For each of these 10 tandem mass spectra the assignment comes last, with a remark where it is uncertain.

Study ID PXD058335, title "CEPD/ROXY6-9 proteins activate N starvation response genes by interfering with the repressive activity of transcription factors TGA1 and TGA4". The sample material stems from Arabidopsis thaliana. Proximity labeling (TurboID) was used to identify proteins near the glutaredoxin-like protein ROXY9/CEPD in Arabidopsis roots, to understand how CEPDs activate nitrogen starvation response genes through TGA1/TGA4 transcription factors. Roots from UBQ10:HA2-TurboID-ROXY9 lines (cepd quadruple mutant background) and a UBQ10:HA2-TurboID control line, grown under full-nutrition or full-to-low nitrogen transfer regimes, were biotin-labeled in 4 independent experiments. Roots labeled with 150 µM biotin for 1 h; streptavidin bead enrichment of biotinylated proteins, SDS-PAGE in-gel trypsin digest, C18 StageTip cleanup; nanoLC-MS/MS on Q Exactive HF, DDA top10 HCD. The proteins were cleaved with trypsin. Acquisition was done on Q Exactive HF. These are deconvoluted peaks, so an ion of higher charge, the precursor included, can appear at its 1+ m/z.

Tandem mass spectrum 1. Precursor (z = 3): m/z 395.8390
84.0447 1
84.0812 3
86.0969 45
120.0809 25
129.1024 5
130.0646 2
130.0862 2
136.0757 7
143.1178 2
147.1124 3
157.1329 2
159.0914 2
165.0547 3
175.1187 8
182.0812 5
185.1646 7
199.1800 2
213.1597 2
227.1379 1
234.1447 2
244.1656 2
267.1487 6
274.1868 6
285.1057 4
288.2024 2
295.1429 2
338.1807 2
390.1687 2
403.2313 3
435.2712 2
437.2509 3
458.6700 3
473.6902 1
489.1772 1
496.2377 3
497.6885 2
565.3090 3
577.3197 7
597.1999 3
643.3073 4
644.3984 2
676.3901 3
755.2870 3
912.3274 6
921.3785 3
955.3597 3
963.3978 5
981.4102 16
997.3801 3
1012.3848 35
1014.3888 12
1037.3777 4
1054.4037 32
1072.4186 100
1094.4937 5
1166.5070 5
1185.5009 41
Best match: LGVC[+57.0215]EWEVR and a calcium ion in place of two protons (+37.947 Da), position not fixed by the fragments
Confidence in the match: strong
Assignments: 84.0447 = Imm-E-H2O, 86.0969 = Imm-L/I, 143.1178 = a2, 159.0914 = Imm-W, 175.1187 = y1, 274.1868 = y2, 390.1687 = p-NH3 3+, 403.2313 = y3, 458.6700 = y6 2+, 597.1999 = b5, 912.3274 = b7, 997.3801 = y7-H2O, 1054.4037 = y8-H2O, 1072.4186 = y8, 1185.5009 = p

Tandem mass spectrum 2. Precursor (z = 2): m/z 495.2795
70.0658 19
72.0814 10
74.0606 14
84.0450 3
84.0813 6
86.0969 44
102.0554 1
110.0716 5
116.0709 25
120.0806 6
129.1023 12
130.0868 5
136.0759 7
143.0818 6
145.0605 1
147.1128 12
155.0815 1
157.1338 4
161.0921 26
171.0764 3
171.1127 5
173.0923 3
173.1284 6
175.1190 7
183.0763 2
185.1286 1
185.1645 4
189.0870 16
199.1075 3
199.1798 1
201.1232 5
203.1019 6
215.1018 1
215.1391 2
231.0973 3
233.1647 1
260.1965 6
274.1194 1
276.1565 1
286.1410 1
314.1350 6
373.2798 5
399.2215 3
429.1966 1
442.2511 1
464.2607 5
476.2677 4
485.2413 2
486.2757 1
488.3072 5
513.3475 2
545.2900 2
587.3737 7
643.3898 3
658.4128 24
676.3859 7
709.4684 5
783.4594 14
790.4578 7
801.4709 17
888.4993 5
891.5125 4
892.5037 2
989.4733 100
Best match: TSE[+14.0157]AVDILK
Confidence in the match: strong
Assignments: 72.0814 = Imm-V, 74.0606 = a1, 84.0813 = Imm-K-NH3, 86.0969 = Imm-L/I, 129.1023 = y1-H2O, 130.0868 = y1-NH3, 147.1128 = y1, 161.0921 = a2, 171.0764 = b2-H2O, 171.1127 = internal-AV, 189.0870 = b2, 203.1019 = internal-SE[+14.0157]-CO, 215.1018 = internal-E[+14.0157]A, 231.0973 = internal-SE[+14.0157], 260.1965 = y2, 286.1410 = internal-AVD, 314.1350 = b3-H2O, 373.2798 = y3, 399.2215 = internal-AVDI, 429.1966 = internal-E[+14.0157]AVD, 486.2757 = p-H2O 2+, 488.3072 = y4, 587.3737 = y5, 658.4128 = y6, 783.4594 = y7-H2O, 801.4709 = y7, 888.4993 = y8

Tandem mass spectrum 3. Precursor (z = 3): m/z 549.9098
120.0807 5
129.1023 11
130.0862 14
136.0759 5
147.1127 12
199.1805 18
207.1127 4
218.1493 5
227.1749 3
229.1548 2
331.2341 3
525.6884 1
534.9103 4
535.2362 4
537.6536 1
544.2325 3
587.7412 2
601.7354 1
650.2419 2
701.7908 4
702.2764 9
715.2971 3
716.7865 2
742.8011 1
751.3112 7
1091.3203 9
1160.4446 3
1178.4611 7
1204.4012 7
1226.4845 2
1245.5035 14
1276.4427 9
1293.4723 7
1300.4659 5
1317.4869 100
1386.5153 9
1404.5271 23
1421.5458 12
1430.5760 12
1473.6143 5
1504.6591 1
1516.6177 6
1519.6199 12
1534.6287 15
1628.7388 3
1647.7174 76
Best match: LIQDWFC[+57.0215]NSDIAK + a calcium ion in place of two protons (+37.947 Da) (site open)
Confidence in the match: strong
Assignments: 120.0807 = Imm-F, 129.1023 = y1-H2O, 130.0862 = y1-NH3, 147.1127 = y1, 199.1805 = a2, 218.1493 = y2, 227.1749 = b2, 331.2341 = y3, 544.2325 = p-NH3 3+, 702.2764 = y11-H2O 2+, 1160.4446 = y9-H2O, 1178.4611 = y9, 1300.4659 = b10-NH3, 1317.4869 = b10, 1404.5271 = y11-NH3, 1421.5458 = y11, 1430.5760 = b11, 1516.6177 = y12-H2O, 1534.6287 = y12, 1647.7174 = p

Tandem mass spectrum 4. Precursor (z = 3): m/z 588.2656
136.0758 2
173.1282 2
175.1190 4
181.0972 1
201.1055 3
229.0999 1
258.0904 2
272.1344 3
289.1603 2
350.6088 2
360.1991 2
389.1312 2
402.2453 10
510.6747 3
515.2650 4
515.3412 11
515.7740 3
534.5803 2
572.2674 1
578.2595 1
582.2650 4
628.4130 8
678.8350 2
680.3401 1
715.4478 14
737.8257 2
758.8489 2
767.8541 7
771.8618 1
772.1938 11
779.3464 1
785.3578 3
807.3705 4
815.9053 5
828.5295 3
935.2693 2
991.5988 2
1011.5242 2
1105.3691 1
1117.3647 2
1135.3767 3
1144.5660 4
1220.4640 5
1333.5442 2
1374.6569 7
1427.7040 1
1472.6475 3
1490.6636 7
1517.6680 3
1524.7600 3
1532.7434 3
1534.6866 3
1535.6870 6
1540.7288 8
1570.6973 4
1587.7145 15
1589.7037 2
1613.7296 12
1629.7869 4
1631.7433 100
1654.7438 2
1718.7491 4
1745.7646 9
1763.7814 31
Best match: MPC[+57.0215]TEDYLSLILNR, carrying a calcium ion in place of two protons (+37.947 Da) at an undetermined site
Confidence in the match: strong
Assignments: 136.0758 = Imm-Y, 175.1190 = y1, 201.1055 = a2, 229.0999 = b2, 258.0904 = internal-PC[+57.0215], 272.1344 = y2-NH3, 289.1603 = y2, 389.1312 = b3, 402.2453 = y3, 582.2650 = p-H2O 3+, 628.4130 = y5, 715.4478 = y6, 758.8489 = y12-H2O 2+, 767.8541 = y12 2+, 772.1938 = b6, 807.3705 = y13-H2O 2+, 828.5295 = y7, 991.5988 = y8, 1117.3647 = b9-H2O, 1135.3767 = b9, 1144.5660 = y9, 1374.6569 = y11, 1517.6680 = y12-NH3, 1534.6866 = y12, 1613.7296 = y13-H2O, 1631.7433 = y13

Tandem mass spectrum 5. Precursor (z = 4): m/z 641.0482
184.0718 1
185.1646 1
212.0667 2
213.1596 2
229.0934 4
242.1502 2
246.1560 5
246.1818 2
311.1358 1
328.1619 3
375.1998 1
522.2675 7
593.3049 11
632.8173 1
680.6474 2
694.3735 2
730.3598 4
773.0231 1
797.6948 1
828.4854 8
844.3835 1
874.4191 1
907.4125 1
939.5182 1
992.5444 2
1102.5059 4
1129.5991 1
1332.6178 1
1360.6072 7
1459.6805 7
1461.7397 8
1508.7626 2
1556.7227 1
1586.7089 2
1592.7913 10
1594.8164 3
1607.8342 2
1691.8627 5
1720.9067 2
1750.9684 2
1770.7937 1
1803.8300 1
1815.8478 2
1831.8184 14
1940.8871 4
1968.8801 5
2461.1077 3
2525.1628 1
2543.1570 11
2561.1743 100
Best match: VANGEPLPLSQSEVPMSGHAFEAR and a calcium ion in place of two protons (+37.947 Da), position not fixed by the fragments
Confidence in the match: weak
Assignments: 246.1560 = y2, 375.1998 = y3, 522.2675 = y4, 593.3049 = y5, 730.3598 = y6, 797.6948 = y22 3+, 874.4191 = y8, 1102.5059 = y10, 1332.6178 = a13, 1360.6072 = b13, 1459.6805 = b14, 1556.7227 = b15, 1803.8300 = a18, 1831.8184 = b18, 1940.8871 = a19, 1968.8801 = b19, 2561.1743 = p

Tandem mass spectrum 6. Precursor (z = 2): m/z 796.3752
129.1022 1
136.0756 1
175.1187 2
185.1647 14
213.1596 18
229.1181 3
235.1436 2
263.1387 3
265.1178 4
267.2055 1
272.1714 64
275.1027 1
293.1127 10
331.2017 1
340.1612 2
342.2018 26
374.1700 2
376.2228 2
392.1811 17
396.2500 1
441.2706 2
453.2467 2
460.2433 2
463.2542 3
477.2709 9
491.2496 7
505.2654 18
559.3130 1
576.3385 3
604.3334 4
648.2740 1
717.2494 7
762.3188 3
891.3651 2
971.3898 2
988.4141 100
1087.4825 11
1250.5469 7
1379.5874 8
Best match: unidentified

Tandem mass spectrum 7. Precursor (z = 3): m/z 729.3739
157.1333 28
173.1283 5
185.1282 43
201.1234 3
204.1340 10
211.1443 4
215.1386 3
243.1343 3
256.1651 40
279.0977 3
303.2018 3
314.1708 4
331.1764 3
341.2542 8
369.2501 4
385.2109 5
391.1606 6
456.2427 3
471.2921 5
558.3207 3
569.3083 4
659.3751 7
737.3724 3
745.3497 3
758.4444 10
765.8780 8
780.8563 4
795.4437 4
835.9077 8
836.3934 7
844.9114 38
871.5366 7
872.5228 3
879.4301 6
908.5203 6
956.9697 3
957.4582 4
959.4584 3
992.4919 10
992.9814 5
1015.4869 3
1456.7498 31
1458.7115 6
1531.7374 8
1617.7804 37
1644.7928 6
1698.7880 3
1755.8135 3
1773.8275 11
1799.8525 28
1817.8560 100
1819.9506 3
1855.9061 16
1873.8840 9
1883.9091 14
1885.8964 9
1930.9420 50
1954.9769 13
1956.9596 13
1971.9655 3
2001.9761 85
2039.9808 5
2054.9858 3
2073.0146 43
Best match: none found

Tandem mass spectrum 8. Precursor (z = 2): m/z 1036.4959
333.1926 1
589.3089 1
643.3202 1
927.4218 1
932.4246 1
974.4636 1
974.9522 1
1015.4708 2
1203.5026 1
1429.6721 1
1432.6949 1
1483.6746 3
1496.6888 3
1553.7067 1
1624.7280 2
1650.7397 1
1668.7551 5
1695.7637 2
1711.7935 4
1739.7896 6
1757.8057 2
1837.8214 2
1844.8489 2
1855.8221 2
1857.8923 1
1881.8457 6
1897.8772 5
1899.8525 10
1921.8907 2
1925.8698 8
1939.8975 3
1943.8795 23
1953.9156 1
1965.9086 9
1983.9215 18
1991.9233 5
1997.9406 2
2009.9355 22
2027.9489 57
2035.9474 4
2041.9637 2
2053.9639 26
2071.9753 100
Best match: INTQWLLTSGTTEANAWK + a calcium ion in place of two protons (+37.947 Da) (site open)
Confidence in the match: weak
Assignments: 333.1926 = y2, 589.3089 = y5, 643.3202 = b5, 1203.5026 = y11, 1429.6721 = y13, 1483.6746 = b13, 1650.7397 = b15-H2O, 1668.7551 = b15, 1711.7935 = a16, 1739.7896 = b16, 1844.8489 = y16, 1897.8772 = a17, 1925.8698 = b17, 2071.9753 = p

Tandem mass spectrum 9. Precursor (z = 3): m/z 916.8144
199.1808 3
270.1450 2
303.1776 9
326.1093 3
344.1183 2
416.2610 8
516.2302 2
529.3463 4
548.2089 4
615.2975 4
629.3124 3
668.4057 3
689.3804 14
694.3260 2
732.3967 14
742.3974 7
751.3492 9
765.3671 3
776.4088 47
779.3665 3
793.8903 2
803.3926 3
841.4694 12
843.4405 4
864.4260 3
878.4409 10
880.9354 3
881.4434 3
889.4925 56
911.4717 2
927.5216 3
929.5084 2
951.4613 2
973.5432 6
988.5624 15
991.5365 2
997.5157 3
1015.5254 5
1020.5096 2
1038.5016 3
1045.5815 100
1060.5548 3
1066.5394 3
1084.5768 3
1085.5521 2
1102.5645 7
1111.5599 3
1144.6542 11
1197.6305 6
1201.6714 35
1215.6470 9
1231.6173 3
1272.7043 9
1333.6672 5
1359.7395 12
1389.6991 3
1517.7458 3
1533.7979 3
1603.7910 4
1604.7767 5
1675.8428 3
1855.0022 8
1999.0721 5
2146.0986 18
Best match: ILKEEEVSSSLC[+71.0371]SAGVGVISC[+57.0215]IIQR
Confidence in the match: strong
Assignments: 199.1808 = a2, 303.1776 = y2, 416.2610 = y3, 516.2302 = internal-KEEE, 529.3463 = y4, 689.3804 = y5, 742.3974 = b6, 776.4088 = y6, 793.8903 = b15-H2O 2+, 841.4694 = b7, 880.9354 = b17 2+, 881.4434 = b17 2+ isotope, 889.4925 = y7, 911.4717 = b8-NH3, 988.5624 = y8, 997.5157 = b9-H2O, 1015.5254 = b9, 1045.5815 = y9, 1102.5645 = b10, 1144.6542 = y10, 1197.6305 = b11-H2O, 1201.6714 = y11, 1215.6470 = b11, 1272.7043 = y12, 1359.7395 = y13, 1389.6991 = b12, 1533.7979 = y14, 1604.7767 = b15

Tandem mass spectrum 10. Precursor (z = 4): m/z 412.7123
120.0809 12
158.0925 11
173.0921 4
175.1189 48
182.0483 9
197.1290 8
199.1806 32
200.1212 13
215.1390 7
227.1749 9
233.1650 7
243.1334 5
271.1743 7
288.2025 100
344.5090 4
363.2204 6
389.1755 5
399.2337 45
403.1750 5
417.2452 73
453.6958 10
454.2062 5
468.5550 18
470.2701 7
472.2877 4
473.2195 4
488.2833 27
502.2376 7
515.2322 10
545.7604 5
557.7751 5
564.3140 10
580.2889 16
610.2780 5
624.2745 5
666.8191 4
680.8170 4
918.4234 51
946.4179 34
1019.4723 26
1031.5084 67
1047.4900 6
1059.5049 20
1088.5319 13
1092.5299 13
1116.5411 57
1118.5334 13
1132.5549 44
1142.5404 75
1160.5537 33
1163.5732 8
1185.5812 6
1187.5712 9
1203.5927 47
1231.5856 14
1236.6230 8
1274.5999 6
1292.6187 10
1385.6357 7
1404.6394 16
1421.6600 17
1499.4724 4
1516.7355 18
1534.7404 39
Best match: unassigned